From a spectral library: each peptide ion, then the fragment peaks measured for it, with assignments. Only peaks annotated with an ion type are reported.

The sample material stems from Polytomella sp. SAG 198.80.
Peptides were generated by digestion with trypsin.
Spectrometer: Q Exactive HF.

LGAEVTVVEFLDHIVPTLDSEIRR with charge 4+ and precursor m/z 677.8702
[120.081, 2%] [F immonium]
[143.118, 1%] [a2]
[171.113, 5%] [b2]
[173.092, 1%] [AE-CO internal]
[173.128, 3%] [VT-CO internal]
[175.119, 2%] [y1]
[183.113, 1%] [VT-H2O internal]
[197.129, 1%] [VP internal]
[201.087, 2%] [AE internal]
[201.123, 6%] [VT internal]
[229.119, 2%] [EV internal]
[242.150, 3%] [b3]
[251.149, 1%] [HI internal]
[258.107, 4%] [GAE internal]
[330.692, 3%] [y5 2+]
[343.198, 2%] [a4]
[357.174, 2%] [GAEV internal]
[366.178, 2%] [LDH internal]
[371.192, 2%] [b4]
[376.187, 1%] [VEF internal]
[479.265, 2%] [y12 3+]
[543.796, 10%] [y9 2+]
[593.333, 10%] [y10 2+]
[604.329, 3%] [y15 3+]
[647.346, 6%] [y16 3+]
[649.875, 12%] [y11 2+]
[660.369, 11%] [y5]
[680.364, 18%] [y17 3+]
[718.402, 100%] [y12 2+]
[747.077, 8%] [y19 3+]
[775.915, 25%] [y13 2+]
[832.455, 16%] [y14 2+]
[897.476, 9%] [y15-NH3 2+]
[905.984, 55%] [y15 2+]
[961.508, 15%] [y16-H2O 2+]
[970.516, 62%] [y16 2+]
[1011.538, 18%] [y17-NH3 2+]
[1020.047, 81%] [y17 2+]
[1069.578, 45%] [y18 2+]
[1086.595, 23%] [y9]
[1120.100, 41%] [y19 2+]
[1185.665, 10%] [y10]
ID confidence: 0.99

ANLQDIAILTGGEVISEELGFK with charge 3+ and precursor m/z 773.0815
[120.081, 3%] [F immonium]
[129.102, 1%] [y1-H2O]
[147.112, 2%] [y1]
[186.087, 4%] [b2]
[201.123, 2%] [IS internal]
[216.099, 2%] [TGG internal]
[228.134, 2%] [NL internal]
[229.118, 1%] [DI internal]
[242.150, 2%] [LQ internal]
[244.091, 4%] [QD internal]
[294.181, 2%] [y2]
[299.172, 4%] [b3]
[300.156, 4%] [DIA internal]
[343.162, 3%] [GGEV internal]
[345.138, 4%] [TGGE internal]
[351.203, 8%] [y3]
[357.177, 3%] [LQD internal]
[428.212, 2%] [QDIA internal]
[459.205, 2%] [ISEE internal]
[464.288, 12%] [y4]
[593.325, 12%] [y5]
[638.313, 7%] [b6-NH3]
[655.337, 8%] [b6]
[709.351, 14%] [b7-NH3]
[722.369, 21%] [y6]
[726.373, 22%] [b7]
[809.401, 100%] [y7]
[822.427, 11%] [b8-NH3]
[839.461, 14%] [b8]
[922.484, 94%] [y8]
[1021.545, 40%] [y9]
[1150.598, 12%] [y10]
[1207.621, 15%] [y11]
[1264.629, 48%] [y12]
[1365.677, 22%] [y13]
ID confidence: 0.99

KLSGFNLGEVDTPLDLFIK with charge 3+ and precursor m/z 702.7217
[102.055, 1%] [E immonium]
[120.081, 9%] [F immonium]
[129.102, 8%] [y1-H2O]
[147.112, 6%] [y1]
[173.129, 3%] [LS-CO internal]
[183.113, 1%] [LS-H2O internal]
[183.149, 5%] [PL-CO internal]
[187.071, 5%] [GE internal]
[201.124, 5%] [LS internal]
[204.136, 5%] [y3 2+]
[211.144, 5%] [PL internal]
[215.101, 2%] [VD internal]
[300.153, 3%] [LGE internal]
[326.171, 13%] [PLD internal]
[407.263, 7%] [y3]
[423.261, 8%] [y7 2+]
[439.254, 11%] [PLDL internal]
[520.350, 13%] [y4]
[586.318, 11%] [PLDLF internal]
[647.346, 23%] [b6]
[760.429, 17%] [b7]
[817.443, 22%] [b8]
[845.508, 82%] [y7]
[946.499, 100%] [b9]
[1061.578, 37%] [y9]
ID confidence: 0.99

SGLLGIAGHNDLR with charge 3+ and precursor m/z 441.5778
[143.118, 5%] [GL-CO internal]
[158.093, 2%] [y1-NH3]
[171.113, 3%] [GL internal]
[175.120, 11%] [y1]
[240.134, 2%] [b3-H2O]
[258.143, 6%] [b3]
[271.175, 2%] [y2-NH3]
[284.198, 3%] [GLL internal]
[288.203, 29%] [y2]
[327.671, 9%] [y5 2+]
[356.179, 6%] [y6 2+]
[391.698, 16%] [y7 2+]
[424.156, 3%] [GHND internal]
[476.751, 5%] [y9 2+]
[517.272, 18%] [y4]
[533.290, 6%] [y10 2+]
[654.332, 17%] [y5]
[711.353, 54%] [y6]
[765.372, 11%] [y7-NH3]
[782.390, 100%] [y7]
[895.467, 6%] [y8]
[952.487, 14%] [y9]
ID confidence: 0.99

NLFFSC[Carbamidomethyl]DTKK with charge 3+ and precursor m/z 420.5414
[120.081, 35%] [F immonium]
[129.102, 14%] [y1-H2O]
[130.087, 4%] [y1-NH3]
[147.113, 7%] [y1]
[200.139, 17%] [a2]
[207.112, 5%] [FS-CO internal]
[228.135, 2%] [b2]
[230.150, 4%] [TK internal]
[235.109, 4%] [FS internal]
[267.149, 12%] [FF-CO internal]
[275.208, 4%] [y2]
[295.144, 3%] [FF internal]
[326.159, 2%] [y5 2+]
[345.174, 2%] [DTK internal]
[363.099, 4%] [SC[Carbamidomethyl]D internal]
[369.677, 10%] [y6 2+]
[376.255, 11%] [y3]
[443.211, 9%] [y7 2+]
[464.146, 7%] [SC[Carbamidomethyl]DT internal]
[491.284, 10%] [y4]
[522.268, 23%] [b4]
[651.313, 28%] [y5]
[738.344, 100%] [y6]
[885.410, 40%] [y7]
ID confidence: 0.99